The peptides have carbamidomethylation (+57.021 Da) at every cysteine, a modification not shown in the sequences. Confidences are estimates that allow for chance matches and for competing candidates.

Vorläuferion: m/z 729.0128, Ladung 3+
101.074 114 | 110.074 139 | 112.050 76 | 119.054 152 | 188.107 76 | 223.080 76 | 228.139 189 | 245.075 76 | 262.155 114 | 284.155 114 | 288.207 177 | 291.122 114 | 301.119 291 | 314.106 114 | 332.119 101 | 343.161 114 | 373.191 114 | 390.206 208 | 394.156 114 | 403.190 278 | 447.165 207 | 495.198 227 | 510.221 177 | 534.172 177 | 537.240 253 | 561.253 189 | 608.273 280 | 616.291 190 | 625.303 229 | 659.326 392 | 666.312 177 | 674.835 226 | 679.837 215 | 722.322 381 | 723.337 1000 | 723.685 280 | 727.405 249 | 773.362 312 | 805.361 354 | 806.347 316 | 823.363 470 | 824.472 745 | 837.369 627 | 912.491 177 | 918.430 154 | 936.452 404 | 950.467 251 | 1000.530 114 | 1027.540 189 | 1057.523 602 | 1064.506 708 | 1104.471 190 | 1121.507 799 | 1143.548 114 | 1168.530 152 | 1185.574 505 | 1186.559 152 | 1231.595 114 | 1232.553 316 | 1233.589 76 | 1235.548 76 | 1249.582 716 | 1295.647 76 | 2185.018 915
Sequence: GHNGEINTIQGNLNWM[Oxidation]QSR (95%)
PTMs: oxidation on M16
Elemental formula: C90H141N31O31S
Monoisotopic mass: 2184.0130 Da
Mass error: +1.6 ppm
Cleavages seen: 12 of 18
Neutral mass: 2184.017 Da
Stretches of unproven order: G1-E5, G11-N12, S18-R19
Annotated peaks: 262.155 is y2 +SR; 390.206 is y3 +Q; 537.240 is y4 +M[Oxidation]; 723.337 is y5 +W; 837.369 is y6 +N; 950.467 is y7 +L; 1121.507 is y9 +GN; 561.253 is y9²⁺; 1249.582 is y10 +Q; 625.303 is y10²⁺; 495.198 is b5; 608.273 is b6 +I; 722.322 is b7 +N; 823.363 is b8 +T; 936.452 is b9 +I; 1064.506 is b10 +Q; 674.835 is b13²⁺ +GNL; 659.326 is y5-CH4SO; 1057.523 is y9-CH4SO; 1104.471 is y9-NH3; 1185.574 is y10-CH4SO; 1232.553 is y10-NH3; 616.291 is y10-H2O²⁺; 291.122 is b3-H2O; 805.361 is b8-H2O; 806.347 is b8-NH3; 403.190 is b8-H2O²⁺; 918.430 is b9-H2O; 666.312 is b13-NH3²⁺; 2185.018 is parent; 110.074 is Imm-H

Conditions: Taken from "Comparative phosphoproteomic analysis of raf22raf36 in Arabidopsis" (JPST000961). The material is from Arabidopsis thaliana. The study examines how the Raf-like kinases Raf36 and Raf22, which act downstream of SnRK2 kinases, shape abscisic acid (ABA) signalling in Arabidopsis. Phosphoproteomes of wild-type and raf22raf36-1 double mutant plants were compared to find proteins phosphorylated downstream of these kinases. The peptides come from proteins digested with trypsin. Acquisition was done on TripleTOF 5600.